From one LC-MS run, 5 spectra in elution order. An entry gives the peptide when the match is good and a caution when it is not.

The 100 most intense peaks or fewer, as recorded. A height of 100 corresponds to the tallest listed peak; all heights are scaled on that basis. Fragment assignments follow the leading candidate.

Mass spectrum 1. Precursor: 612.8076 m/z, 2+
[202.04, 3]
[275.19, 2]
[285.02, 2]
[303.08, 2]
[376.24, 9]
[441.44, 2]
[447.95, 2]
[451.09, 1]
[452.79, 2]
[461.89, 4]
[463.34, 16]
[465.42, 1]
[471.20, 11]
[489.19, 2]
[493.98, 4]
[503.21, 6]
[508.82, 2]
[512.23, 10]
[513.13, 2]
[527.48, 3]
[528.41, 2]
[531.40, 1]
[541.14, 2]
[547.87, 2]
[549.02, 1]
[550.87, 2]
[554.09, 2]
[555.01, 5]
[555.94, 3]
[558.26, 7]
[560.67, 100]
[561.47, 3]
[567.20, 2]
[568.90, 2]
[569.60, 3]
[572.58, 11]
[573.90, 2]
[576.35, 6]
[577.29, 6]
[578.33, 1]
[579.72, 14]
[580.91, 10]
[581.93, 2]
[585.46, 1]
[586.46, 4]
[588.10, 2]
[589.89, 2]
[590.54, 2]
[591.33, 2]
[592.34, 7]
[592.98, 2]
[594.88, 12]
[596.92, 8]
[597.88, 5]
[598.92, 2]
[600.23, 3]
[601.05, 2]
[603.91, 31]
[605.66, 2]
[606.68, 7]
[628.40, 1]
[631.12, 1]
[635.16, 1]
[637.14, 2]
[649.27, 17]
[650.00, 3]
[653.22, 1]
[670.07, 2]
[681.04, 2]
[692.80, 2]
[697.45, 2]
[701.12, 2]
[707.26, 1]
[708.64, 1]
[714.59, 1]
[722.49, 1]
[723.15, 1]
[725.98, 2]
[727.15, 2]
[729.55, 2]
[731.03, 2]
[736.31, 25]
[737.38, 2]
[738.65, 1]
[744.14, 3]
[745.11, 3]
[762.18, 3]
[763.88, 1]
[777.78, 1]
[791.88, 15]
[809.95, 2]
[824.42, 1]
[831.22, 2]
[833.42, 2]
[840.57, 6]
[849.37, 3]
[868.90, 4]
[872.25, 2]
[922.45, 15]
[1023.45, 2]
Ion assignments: 603.91 prec-H2O 2+, 736.31 y5, 649.27 y4, 463.34 y2, 922.45 y6, 471.20 b4-H2O, 512.23 y7 2+, 376.24 y1, 558.26 b5-H2O, 592.34 y3, 576.35 b5, 762.18 b7, 849.37 b8, 744.14 b7-H2O, 202.04 b2, 1023.45 y7, 303.08 b3, 489.19 b4, 737.38 y5 M+1
Putative peptide: NSTWSGESK(tmt) - 0.99
Calculated mass: 1223.5985 Da | Matched intensity: 34% | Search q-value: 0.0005 | Observed mass: 1223.601 Da

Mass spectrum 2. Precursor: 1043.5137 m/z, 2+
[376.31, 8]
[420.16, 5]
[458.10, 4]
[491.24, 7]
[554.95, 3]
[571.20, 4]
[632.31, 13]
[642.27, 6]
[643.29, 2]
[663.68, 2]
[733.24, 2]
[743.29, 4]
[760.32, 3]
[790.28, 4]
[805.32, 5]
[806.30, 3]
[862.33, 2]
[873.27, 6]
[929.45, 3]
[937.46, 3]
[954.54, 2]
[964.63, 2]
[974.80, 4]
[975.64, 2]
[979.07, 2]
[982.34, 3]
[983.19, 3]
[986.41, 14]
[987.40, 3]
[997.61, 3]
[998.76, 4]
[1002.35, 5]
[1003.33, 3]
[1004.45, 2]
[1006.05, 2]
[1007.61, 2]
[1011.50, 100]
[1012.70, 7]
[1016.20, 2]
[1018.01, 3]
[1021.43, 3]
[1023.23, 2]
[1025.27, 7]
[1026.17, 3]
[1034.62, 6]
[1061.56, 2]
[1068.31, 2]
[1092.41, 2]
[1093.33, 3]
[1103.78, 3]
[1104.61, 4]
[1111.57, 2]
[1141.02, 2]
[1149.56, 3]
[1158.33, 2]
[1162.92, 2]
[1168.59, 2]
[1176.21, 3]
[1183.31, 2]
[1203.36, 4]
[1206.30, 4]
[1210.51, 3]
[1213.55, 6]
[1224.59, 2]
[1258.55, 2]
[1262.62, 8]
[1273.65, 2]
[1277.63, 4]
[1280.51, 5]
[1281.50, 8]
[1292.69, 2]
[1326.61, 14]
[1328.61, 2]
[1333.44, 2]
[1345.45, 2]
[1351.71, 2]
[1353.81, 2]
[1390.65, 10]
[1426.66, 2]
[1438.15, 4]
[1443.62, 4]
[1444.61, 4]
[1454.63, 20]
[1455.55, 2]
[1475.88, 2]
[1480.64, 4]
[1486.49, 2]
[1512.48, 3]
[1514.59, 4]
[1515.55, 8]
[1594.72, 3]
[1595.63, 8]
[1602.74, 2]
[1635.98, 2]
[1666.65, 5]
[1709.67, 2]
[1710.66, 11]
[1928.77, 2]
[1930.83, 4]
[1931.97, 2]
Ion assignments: 632.31 y9-H2O 2+, 1710.66 b13, 376.31 y1, 1515.55 y11, 1281.50 y9, 1595.63 b12, 491.24 y2, 642.27 b4, 805.32 b5, 1104.61 b8, 571.20 b3, 1444.61 y10, 1480.64 b11, 458.10 b2, 806.30 b5 M+1, 1093.33 y7-H2O, 982.34 y6, 862.33 b6, 643.29 b4 M+1, 1351.71 b10
Putative peptide: (tmt)-NNIAYGLQ(deam)SC(cam)EDDK(tmt) - 0.99
Calculated mass: 2085.0090 Da | Matched intensity: 22% | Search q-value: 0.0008 | Observed mass: 2085.013 Da

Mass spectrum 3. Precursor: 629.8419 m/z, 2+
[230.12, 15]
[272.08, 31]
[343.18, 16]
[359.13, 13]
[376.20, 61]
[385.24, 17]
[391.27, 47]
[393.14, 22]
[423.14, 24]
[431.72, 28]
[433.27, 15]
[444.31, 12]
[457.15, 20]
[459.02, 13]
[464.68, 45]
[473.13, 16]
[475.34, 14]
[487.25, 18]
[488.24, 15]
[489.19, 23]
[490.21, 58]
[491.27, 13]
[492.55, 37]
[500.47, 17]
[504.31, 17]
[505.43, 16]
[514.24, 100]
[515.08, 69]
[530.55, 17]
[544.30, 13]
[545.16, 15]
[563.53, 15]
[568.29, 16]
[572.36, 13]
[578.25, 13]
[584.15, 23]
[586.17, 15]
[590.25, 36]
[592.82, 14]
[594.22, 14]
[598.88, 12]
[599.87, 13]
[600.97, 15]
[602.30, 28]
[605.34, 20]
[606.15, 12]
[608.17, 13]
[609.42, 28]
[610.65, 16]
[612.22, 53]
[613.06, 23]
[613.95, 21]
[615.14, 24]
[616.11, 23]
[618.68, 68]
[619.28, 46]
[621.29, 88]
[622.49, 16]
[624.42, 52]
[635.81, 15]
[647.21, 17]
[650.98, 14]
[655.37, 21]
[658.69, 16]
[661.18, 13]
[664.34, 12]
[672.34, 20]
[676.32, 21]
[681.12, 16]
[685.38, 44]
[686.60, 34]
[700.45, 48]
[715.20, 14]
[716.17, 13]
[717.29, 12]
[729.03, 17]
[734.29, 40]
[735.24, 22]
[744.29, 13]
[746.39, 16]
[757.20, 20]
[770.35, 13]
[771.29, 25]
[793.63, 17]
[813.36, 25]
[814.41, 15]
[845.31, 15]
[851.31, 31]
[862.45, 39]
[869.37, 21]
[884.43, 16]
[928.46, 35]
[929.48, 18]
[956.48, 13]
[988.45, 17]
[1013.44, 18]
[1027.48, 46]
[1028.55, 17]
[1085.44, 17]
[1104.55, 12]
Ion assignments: 272.08 y2 or b2, 602.30 b5, 813.36 y7 or b8-H2O, 584.15 b5-H2O, 586.17 y5, 744.29 b7, 359.13 b3
Putative peptide: RDSSRAASRPR - 0.30
Observed mass: 1257.669 Da

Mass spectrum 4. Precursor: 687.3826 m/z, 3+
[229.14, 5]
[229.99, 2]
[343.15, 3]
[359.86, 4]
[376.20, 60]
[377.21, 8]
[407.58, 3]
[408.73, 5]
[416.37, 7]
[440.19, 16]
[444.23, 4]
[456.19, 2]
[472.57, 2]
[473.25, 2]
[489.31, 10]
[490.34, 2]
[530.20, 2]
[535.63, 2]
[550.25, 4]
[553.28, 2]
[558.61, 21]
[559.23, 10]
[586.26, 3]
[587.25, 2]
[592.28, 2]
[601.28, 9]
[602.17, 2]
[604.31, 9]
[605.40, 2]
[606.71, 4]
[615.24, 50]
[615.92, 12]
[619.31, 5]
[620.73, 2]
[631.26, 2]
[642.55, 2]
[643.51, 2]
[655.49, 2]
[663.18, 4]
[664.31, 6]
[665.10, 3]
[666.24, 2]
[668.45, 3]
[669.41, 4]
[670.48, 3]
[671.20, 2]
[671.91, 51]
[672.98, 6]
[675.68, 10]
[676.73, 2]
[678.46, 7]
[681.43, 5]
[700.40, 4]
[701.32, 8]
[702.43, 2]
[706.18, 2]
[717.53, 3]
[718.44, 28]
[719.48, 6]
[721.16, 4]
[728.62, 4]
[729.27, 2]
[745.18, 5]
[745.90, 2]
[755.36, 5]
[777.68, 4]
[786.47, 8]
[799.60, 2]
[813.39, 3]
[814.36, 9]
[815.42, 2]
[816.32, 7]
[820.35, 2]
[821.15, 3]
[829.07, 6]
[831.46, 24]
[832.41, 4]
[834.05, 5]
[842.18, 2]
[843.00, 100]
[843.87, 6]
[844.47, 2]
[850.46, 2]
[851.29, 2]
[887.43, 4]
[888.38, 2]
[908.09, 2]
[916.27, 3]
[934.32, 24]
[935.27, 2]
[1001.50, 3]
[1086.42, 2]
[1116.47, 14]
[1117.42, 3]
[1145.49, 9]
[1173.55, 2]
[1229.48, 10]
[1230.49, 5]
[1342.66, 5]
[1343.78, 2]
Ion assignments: 843.00 b13 2+, 376.20 y1, 671.91 b10 2+, 615.24 b9 2+, 718.44 y4, 831.46 y5, 558.61 b8 2+, 1116.47 b8, 1229.48 b9, 559.23 b3, 489.31 y2, 814.36 y5-NH3, 604.31 y3, 786.47 b12 2+, 377.21 y1 M+1, 701.32 y4-NH3, 816.32 b5, 719.48 y4 M+1, 1230.49 b9 M+1, 1342.66 b10, 832.41 y5 M+1, 887.43 b6, 586.26 y3-H2O, 1001.50 b7, 1117.42 b8 M+1, 813.39 y5-H2O, 888.38 b6 M+1, 702.43 y4-NH3 M+1, 815.42 y5-NH3 M+1, 605.40 y3 M+1, 1173.55 y8, 1343.78 b10 M+1, 490.34 y2 M+1
Putative peptide: (tmt)-DTLQEANDILNN(deam)LK(tmt) - 0.90; or (tmt)-DTLQEANDILN(deam)NLK(tmt) - 0.10
The doubt is over which residue is modified.
Calculated mass: 2059.1203 Da | Matched intensity: 63% | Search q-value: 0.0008 | Observed mass: 2059.126 Da

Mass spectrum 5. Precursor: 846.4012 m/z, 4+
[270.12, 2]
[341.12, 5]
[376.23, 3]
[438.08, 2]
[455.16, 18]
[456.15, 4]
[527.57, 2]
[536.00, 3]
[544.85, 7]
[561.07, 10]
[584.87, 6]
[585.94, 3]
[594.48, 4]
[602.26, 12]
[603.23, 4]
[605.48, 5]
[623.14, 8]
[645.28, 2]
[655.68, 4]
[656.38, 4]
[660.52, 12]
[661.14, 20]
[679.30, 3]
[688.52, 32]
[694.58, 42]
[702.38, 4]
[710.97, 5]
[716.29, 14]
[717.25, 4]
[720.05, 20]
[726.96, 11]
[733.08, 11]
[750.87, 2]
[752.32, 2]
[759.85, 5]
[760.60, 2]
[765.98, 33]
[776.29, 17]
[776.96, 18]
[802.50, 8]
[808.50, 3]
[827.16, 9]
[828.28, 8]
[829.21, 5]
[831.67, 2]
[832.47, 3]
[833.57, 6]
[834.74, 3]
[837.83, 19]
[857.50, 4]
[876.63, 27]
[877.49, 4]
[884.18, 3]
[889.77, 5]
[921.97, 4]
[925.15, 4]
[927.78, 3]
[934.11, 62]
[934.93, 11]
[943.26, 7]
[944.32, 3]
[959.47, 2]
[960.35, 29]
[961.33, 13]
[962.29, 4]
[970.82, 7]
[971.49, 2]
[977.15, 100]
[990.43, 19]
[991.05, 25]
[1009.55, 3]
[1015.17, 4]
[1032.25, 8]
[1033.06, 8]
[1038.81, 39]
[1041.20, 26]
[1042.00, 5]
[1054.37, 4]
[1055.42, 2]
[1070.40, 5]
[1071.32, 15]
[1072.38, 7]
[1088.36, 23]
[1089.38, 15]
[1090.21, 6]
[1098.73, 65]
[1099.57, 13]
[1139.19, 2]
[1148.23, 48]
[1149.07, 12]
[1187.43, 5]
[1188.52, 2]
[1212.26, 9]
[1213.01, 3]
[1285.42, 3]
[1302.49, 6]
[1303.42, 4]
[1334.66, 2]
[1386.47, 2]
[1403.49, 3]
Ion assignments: 1098.73 b18 2+, 934.11 b15 2+, 1148.23 b19 2+, 960.35 y8, 876.63 b14 2+, 1041.20 b17 2+, 1088.36 y9, 720.05 b11 2+, 990.43 b16 2+, 455.16 y4, 776.29 b12 2+, 1071.32 y9-NH3, 1089.38 y9 M+1, 716.29 y6, 961.33 y8 M+1, 602.26 y5, 1212.26 b20 2+, 802.50 a6, 1032.25 b17-H2O 2+, 1072.38 y9-NH3 M+1, 1302.49 y11, 1070.40 y9-H2O, 1187.43 y10, 341.12 y3, 717.25 y6 M+1, 1303.42 y11 M+1, 456.15 y4 M+1, 603.23 y5 M+1, 1403.49 y12, 270.12 y2, 1188.52 y10 M+1, 959.47 b7
Putative peptide: (tmt)-EIGEATEHLTQLEADLTDVQDENFNANH - 0.99
Calculated mass: 3381.5800 Da | Matched intensity: 45% | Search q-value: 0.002 | Observed mass: 3381.576 Da

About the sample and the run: Sample species: Homo sapiens. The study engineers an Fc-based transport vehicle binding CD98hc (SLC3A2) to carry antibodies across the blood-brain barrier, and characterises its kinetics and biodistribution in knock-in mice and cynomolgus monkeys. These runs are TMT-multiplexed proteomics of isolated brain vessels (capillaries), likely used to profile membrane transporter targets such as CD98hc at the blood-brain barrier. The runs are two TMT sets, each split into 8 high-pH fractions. enzyme=trypsin. Measured on Orbitrap Fusion (CID). MS2 resolution: low (0.5 m/z tolerance).